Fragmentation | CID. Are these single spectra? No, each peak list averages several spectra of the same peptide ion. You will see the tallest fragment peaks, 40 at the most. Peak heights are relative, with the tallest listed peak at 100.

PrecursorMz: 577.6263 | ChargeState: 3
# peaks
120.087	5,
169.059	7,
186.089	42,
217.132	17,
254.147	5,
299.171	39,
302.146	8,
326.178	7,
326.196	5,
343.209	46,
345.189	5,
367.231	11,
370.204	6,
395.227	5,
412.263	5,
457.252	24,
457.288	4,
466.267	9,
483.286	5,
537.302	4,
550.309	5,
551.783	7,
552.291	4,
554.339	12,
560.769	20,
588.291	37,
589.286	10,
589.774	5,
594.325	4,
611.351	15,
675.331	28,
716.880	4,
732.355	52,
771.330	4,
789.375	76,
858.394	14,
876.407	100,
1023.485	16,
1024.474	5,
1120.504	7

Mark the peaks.
343.209 -> y3 +PAR, 457.252 -> y4 +N, 588.291 -> y5 +M, 675.331 -> y6 +S, 732.355 -> y7 +G, 789.375 -> y8 +G, 876.407 -> y9 +S, 1023.485 -> y10 +F, 1120.504 -> y11 +P, 560.769 -> y11 2+, 589.286 -> y12 2+ +G, 716.880 -> y15 2+ +LAA, 186.089 -> b2 +AN, 299.171 -> b3 +I, 412.263 -> b4 +L, 483.286 -> b5 +A, 554.339 -> b6 +A, 611.351 -> b7 +G, 326.178 -> y3-NH3, 771.330 -> y8-H2O, 858.394 -> y9-H2O, 551.783 -> y11-H2O 2+, 169.059 -> b2-NH3, 395.227 -> b4-NH3, 466.267 -> b5-NH3, 537.302 -> b6-NH3, 594.325 -> b7-NH3, 552.291 -> y11-H2O 2+ isotope, 1024.474 -> y10 isotope

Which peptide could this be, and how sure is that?
ANILAAGPFSGGSMNPAR
Conf.: 99%